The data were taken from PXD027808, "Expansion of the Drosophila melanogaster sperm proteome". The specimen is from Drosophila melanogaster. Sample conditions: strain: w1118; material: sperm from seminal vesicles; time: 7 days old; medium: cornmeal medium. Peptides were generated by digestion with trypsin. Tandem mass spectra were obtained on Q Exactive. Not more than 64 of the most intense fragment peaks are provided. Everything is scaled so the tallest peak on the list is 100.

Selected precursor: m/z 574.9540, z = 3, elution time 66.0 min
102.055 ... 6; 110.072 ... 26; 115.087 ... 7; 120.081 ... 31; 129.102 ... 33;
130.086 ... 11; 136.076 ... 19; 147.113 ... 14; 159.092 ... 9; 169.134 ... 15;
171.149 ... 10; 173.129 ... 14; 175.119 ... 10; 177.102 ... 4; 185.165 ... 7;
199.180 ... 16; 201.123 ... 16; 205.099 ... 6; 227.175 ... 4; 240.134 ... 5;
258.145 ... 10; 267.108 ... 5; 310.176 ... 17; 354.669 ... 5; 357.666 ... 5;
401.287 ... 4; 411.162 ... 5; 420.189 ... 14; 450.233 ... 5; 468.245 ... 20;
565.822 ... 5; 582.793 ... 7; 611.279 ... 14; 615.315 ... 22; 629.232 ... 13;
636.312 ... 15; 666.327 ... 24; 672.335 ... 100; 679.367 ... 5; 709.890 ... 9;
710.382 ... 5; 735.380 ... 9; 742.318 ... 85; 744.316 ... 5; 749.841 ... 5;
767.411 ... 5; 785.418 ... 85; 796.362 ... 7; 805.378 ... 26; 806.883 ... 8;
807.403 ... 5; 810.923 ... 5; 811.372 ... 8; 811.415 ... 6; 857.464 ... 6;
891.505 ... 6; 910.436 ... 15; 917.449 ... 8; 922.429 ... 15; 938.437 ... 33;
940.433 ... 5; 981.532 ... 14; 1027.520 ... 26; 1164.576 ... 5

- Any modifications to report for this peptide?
  No, none.

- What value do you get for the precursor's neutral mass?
  Evaluating 3 × (m/z − 1.00728) gives 1721.840 Da.

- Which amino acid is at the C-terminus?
  Lysine, written K.

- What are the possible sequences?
  LSSGHEMPVLGFGTYK (99%)

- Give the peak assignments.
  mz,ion
147.113,y1 +K
310.176,y2 +Y
468.245,y4 +GT
615.315,y5 +F
672.335,y6 +G
785.418,y7 +L
981.532,y9 +PV
201.123,b2 +LS
611.279,b6
742.318,b7 +M
420.189,b8 2+ +P
938.437,b9 +V
129.102,y1-H2O
130.086,y1-NH3
450.233,y4-H2O
767.411,y7-H2O
173.129,a2
177.102,internal GF-CO
205.099,internal GF
267.108,internal HE
411.162,internal SGHE
102.055,Imm-E
110.072,Imm-H
120.081,Imm-F
136.076,Imm-Y